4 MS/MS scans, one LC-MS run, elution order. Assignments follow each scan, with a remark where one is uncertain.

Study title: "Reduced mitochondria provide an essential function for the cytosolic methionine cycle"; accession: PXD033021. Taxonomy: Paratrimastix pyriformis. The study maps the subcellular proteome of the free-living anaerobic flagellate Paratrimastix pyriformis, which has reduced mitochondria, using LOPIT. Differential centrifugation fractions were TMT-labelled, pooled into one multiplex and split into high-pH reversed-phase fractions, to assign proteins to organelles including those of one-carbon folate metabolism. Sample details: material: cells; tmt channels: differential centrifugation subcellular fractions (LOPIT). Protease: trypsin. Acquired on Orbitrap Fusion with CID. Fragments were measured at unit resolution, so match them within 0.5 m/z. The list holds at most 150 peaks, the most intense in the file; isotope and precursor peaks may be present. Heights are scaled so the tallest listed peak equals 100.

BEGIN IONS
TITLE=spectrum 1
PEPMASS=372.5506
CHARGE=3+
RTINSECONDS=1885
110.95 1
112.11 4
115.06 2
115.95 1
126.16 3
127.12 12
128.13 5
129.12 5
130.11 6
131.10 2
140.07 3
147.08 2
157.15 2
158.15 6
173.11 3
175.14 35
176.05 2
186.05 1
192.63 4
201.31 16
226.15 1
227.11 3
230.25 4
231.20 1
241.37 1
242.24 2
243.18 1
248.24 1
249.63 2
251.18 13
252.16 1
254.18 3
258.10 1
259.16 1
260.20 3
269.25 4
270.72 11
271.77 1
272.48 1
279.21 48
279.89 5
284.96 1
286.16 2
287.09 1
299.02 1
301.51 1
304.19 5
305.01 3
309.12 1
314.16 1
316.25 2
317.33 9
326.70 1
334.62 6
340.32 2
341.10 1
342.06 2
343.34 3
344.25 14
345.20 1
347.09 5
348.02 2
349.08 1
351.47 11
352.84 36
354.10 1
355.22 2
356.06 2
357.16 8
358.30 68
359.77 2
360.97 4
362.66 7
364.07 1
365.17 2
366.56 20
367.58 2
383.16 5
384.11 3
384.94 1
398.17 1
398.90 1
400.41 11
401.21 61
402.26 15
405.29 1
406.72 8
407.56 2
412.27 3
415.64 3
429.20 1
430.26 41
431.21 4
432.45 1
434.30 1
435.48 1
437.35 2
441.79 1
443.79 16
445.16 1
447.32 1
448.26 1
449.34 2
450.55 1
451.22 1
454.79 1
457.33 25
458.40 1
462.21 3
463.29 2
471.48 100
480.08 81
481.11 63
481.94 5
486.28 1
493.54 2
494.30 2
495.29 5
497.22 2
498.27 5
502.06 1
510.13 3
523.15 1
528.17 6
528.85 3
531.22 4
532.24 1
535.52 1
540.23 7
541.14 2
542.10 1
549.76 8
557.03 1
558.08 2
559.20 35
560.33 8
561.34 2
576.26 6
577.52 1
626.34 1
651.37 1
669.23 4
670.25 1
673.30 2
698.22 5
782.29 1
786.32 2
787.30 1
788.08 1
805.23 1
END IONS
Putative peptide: (tmt)-SIERPER
Confidence: strong
Explained intensity: 45%
Fragment assignments:
mz,ion
471.48,b6++
358.30,b4++
401.21,y3
279.21,y4++
430.26,b2
559.20,b3
175.14,y1
366.56,prec-H2O+++
201.31,y3++
400.41,y6++
317.33,b1
560.33,b3 13C
406.72,b5++
383.16,y3-H2O
304.19,y2
431.21,b2 13C
412.27,b2-H2O

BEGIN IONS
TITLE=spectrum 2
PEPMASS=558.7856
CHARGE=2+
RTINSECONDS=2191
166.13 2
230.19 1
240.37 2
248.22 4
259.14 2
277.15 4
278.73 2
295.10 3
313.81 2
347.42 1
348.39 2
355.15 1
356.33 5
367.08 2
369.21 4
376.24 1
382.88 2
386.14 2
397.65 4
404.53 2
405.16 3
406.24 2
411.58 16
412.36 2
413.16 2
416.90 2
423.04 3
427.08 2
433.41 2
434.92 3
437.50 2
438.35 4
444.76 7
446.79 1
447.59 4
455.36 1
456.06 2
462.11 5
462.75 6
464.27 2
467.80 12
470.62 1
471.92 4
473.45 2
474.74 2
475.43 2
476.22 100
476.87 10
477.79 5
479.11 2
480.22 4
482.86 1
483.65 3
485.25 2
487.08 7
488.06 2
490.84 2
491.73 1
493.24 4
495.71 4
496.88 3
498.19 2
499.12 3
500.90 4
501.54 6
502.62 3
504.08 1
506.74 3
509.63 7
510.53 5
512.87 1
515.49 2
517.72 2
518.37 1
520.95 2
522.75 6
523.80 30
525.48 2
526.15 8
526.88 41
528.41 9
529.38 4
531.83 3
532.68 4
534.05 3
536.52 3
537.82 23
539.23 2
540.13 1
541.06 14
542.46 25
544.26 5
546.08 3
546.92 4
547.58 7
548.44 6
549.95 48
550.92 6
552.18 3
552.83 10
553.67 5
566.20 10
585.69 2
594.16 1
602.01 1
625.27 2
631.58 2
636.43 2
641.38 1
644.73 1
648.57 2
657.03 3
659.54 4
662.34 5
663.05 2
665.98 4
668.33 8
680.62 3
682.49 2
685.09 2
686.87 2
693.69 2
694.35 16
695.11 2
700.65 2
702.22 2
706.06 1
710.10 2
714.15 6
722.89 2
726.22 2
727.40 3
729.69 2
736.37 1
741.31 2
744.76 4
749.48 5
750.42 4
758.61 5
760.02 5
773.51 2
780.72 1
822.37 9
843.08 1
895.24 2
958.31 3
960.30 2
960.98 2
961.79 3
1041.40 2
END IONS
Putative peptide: unknown

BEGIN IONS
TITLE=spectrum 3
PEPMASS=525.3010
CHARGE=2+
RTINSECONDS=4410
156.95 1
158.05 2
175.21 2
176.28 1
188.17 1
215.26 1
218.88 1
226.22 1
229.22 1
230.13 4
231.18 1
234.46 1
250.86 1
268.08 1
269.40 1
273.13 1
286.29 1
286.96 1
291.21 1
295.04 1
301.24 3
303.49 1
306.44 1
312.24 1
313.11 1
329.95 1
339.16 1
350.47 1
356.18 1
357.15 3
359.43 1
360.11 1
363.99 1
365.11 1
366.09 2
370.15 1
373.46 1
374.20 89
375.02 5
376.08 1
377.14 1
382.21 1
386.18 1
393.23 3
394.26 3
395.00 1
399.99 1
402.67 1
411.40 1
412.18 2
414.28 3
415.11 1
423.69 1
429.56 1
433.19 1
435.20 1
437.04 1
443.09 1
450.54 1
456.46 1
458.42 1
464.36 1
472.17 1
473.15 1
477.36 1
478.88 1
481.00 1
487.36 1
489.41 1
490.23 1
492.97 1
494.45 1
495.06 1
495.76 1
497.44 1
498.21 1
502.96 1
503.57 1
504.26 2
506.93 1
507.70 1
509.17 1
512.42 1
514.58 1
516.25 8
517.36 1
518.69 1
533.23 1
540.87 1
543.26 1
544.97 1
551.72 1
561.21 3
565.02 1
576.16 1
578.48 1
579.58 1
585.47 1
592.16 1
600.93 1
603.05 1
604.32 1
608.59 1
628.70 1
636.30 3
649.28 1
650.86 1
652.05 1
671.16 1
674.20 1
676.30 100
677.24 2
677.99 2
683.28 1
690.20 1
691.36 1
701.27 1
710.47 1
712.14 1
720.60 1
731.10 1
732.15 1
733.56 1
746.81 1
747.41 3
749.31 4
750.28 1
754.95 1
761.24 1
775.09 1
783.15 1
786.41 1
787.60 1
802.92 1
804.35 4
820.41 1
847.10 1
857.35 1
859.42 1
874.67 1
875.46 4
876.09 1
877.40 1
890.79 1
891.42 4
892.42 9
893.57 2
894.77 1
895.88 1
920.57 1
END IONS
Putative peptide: (tmt)-ALFDAGAR
Confidence: strong
Explained intensity: 72%
Fragment assignments:
mz,ion
676.30,b4
374.20,y4
516.25,prec-H2O++
375.02,y4 13C
749.31,y7
804.35,b6
875.46,b7
301.24,b1
747.41,b5
357.15,y4-NH3
414.28,b2
636.30,y6
561.21,b3
677.24,b4 13C
415.11,b2 13C
750.28,y7 13C

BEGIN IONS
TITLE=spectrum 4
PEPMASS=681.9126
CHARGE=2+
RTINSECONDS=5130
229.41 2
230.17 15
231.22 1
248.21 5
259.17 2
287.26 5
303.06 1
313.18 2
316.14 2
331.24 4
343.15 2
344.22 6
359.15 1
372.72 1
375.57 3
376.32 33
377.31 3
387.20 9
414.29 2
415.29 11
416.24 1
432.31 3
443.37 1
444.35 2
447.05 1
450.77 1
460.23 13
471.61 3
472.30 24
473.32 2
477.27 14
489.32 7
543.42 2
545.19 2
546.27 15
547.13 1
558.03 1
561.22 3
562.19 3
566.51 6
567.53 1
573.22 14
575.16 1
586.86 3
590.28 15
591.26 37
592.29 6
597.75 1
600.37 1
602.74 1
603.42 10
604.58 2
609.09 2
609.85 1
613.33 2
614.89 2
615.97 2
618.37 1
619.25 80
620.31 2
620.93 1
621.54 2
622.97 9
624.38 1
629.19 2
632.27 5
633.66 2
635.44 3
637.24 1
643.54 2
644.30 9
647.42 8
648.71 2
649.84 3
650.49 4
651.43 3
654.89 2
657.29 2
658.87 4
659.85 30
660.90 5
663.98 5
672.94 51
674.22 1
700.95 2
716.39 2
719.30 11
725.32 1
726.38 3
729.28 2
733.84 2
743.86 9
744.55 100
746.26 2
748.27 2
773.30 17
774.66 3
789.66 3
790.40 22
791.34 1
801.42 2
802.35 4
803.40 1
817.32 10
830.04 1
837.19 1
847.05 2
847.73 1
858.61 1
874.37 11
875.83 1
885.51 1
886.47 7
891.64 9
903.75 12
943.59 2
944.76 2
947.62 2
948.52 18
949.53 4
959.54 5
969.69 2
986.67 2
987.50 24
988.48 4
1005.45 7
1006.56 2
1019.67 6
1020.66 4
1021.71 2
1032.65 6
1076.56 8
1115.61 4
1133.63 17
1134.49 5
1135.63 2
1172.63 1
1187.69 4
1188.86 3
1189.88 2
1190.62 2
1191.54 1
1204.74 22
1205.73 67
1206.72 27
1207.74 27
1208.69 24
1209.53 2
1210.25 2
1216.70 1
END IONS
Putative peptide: (tmt)-TEIAELTK(tmt)
Confidence: strong
Explained intensity: 23%
Fragment assignments:
mz,ion
672.94,prec-H2O++
376.32,y1
987.50,b7
790.40,y5
773.30,b5
590.28,y3
477.27,y2
573.22,b3
460.23,b2
903.75,y6
719.30,y4
644.30,b4
1032.65,y7
331.24,b1
988.48,b7 13C
432.31,a2
377.31,y1 13C
545.19,a3
791.34,y5 13C